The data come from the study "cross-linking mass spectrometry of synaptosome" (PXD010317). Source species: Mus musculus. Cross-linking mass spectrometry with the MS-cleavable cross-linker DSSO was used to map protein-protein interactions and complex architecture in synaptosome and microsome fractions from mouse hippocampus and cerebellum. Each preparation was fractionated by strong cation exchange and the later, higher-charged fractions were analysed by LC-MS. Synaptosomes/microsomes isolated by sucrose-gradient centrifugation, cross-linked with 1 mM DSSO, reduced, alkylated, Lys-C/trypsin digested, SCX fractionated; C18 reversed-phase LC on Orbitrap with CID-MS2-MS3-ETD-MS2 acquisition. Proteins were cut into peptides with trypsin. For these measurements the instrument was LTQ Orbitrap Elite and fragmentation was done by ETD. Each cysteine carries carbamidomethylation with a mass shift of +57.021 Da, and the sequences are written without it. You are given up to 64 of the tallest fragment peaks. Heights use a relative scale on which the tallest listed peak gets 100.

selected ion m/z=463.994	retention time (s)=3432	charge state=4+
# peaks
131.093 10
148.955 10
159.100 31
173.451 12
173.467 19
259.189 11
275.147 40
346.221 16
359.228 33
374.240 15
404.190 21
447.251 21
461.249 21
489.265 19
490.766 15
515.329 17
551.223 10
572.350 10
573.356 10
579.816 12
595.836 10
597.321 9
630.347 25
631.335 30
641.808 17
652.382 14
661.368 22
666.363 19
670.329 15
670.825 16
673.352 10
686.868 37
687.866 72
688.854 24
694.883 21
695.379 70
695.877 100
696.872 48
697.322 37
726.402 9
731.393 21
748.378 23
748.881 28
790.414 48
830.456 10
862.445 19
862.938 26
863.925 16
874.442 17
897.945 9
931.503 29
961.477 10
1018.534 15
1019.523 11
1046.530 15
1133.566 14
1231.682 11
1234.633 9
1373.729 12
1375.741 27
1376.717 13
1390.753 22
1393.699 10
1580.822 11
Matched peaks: 131.093 -> z1, 275.147 -> z3, 404.190 -> z4, 551.223 -> z5, 874.442 -> z8, 961.477 -> z9, 641.808 -> z12^2+, 670.329 -> z13^2+, 748.378 -> z14^2+, 359.228 -> c3, 515.329 -> c4, 572.350 -> c5, 447.251 -> c8^2+, 490.766 -> c9^2+, 595.836 -> c11^2+, 652.382 -> c12^2+, 790.414 -> c14^2+, 862.445 -> c16^2+, 670.825 -> z13^2+ isotope, 748.881 -> z14^2+ isotope
Call: LVERGSPHSLPLM(+15.99)ESGK
Probability correct: 99%
Could also be: none
Formula: C79H133N23O26S
Bonds covered: 10 of 16
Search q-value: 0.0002
Neutral mass: 1851.947 Da
Order not fixed by the main ion series: L1-E3, S6-H8, L10-P11, S15-G16